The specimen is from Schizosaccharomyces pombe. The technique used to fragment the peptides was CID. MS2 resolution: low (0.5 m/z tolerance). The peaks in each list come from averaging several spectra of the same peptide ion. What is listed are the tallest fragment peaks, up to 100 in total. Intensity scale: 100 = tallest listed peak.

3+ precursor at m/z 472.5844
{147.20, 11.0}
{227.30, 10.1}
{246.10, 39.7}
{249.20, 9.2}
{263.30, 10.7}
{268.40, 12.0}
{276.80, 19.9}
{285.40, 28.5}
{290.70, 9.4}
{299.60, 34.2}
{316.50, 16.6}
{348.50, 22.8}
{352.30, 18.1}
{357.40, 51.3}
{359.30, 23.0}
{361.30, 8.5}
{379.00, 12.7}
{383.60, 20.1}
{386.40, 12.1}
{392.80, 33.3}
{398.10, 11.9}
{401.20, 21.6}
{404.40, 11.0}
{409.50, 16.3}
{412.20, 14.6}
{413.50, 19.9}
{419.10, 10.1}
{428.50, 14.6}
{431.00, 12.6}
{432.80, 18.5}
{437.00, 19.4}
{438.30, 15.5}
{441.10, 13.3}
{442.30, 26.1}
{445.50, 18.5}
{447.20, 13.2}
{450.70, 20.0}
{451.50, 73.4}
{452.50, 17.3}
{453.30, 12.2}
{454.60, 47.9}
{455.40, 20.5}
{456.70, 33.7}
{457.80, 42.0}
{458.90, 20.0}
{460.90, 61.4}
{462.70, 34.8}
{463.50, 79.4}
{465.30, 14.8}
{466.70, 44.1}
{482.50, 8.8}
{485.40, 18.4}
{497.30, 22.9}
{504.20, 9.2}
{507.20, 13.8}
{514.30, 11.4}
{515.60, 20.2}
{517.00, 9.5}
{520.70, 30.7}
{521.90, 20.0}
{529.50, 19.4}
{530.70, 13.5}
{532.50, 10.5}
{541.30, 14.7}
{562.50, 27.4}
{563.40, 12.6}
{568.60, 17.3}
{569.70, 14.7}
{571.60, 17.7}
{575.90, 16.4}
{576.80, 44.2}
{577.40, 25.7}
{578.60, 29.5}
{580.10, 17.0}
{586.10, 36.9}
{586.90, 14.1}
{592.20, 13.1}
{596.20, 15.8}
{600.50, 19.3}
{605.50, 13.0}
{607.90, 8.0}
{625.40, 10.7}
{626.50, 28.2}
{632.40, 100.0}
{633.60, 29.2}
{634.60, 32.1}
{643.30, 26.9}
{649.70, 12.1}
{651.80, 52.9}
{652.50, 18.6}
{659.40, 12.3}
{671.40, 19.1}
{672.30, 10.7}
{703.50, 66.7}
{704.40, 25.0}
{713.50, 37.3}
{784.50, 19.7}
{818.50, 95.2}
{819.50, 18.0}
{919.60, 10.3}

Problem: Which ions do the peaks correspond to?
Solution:
mz,ion
147.20,y1 +K
246.10,y2 +V
359.30,y3 +I
632.40,y5 +C[+57.0215]L
703.50,y6 +A
352.30,y6²⁺
818.50,y7 +D
919.60,y8 +T
578.60,y10²⁺ +HV
651.80,y11²⁺ +M[+15.9949]
497.30,b4
249.20,b4²⁺
713.50,b6 +TD
357.40,b6²⁺
784.50,b7 +A
392.80,b7²⁺
529.50,b9²⁺ +C[+57.0215]L
586.10,b10²⁺ +I
466.70,prec-H2O³⁺
633.60,y5 iso1
704.40,y6 iso1
819.50,y7 iso1

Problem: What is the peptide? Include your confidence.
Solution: IM[+15.9949]HVTDAC[+57.0215]LIVK (prob. 0.99)

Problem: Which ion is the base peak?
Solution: m/z 632.40 is due to y5, that is, the last 5 residues (CLIVK), charge 1+.